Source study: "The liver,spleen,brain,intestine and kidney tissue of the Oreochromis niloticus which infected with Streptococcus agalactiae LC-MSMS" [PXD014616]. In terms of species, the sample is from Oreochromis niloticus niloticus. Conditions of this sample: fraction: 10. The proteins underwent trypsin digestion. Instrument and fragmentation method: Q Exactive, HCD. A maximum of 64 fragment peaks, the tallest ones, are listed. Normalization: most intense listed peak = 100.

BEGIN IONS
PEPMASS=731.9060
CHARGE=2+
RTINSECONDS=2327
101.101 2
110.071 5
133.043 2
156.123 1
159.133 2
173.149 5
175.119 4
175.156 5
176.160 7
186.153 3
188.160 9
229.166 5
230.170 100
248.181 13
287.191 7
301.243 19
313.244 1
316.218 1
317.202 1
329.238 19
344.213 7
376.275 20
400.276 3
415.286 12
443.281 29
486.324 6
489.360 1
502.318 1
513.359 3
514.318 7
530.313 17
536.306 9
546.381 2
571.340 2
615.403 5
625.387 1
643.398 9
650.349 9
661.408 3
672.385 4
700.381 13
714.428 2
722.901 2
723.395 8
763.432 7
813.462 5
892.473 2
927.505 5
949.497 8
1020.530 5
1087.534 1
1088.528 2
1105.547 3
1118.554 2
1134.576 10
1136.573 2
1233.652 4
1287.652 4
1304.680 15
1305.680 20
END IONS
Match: [TMT6plex]-VNAGELNC[Carbamidomethyl]K[TMT6plex]
P(correct): 99%
Not ruled out: none
Modified residues: a TMT 6/10/11-plex tag on the N-terminus, carbamidomethylation on C8 and a TMT 6/10/11-plex tag on K9 | Formula: C56[13C]8H109N15[15N]2O19S | Monoisotopic mass: 1461.8015 Da | Intensity explained: 63% | Cleavages seen: 8 of 8 | Protein's organism: Oreochromis niloticus | Measured neutral mass: 1461.797 Da
Assignments: 133.043 -> immonium C(cam) | 230.170 -> tag ion | 301.243 -> a1 | 329.238 -> b1 | 376.275 -> y1 | 415.286 -> a2 | 443.281 -> b2 | 486.324 -> a3 | 514.318 -> b3 | 536.306 -> y2 | 571.340 -> b4 | 650.349 -> y3 | 672.385 -> a5 | 700.381 -> b5 | 722.901 -> p-18(2+) | 723.395 -> p-17(2+) | 763.432 -> y4 | 813.462 -> b6 | 892.473 -> y5 | 927.505 -> b7 | 949.497 -> y6 | 1020.530 -> y7 | 1087.534 -> b8 | 1134.576 -> y8